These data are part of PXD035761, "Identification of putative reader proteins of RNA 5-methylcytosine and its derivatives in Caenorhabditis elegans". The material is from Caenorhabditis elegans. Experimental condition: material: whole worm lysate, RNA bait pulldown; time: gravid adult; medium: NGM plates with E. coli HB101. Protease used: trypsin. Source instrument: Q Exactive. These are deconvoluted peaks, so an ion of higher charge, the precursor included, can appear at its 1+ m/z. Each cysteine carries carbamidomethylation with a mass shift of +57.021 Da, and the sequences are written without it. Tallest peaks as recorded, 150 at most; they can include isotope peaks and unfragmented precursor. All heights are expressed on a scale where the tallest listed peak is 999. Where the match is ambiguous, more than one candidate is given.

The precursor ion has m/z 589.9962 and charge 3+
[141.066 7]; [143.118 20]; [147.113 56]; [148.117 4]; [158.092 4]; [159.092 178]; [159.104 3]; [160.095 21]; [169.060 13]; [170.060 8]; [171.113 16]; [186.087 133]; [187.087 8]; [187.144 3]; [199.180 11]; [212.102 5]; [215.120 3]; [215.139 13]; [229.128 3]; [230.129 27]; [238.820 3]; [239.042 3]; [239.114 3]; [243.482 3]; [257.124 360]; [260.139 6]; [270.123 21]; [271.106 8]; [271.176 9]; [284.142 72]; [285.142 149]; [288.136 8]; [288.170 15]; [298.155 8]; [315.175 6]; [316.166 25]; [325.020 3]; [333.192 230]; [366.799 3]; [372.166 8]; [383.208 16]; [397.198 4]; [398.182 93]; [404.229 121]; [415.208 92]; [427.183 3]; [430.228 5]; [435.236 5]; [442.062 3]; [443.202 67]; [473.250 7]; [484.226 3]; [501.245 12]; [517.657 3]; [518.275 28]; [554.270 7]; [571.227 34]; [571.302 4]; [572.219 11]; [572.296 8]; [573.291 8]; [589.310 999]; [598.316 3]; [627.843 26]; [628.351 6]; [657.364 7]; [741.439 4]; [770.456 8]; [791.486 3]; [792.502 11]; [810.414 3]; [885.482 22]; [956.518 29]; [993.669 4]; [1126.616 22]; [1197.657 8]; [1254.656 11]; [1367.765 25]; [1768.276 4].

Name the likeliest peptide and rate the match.
WTLIGAGLADLARPADK, 99%

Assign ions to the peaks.
y1+ (147.113) | y1+ isotope (148.117) | immonium W (159.092) | immonium W isotope (160.095) | internal GAG (186.087) | a2+ (260.139) | b2-H2O+ (270.123) | b2+ (288.136) | b3-H2O+ (383.208) | y4+ (430.228) | y13++ (627.843) | y6+ (657.364) | y7+ (770.456) | y8+ (885.482) | y9+ (956.518) | y11+ (1126.616) | y12+ (1197.657) | y13+ (1254.656) | y14+ (1367.765)

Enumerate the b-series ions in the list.
b2.

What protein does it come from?
Probable mitochondrial pyruvate carrier 2 (mpc-2, O01578), residues 49 to 65.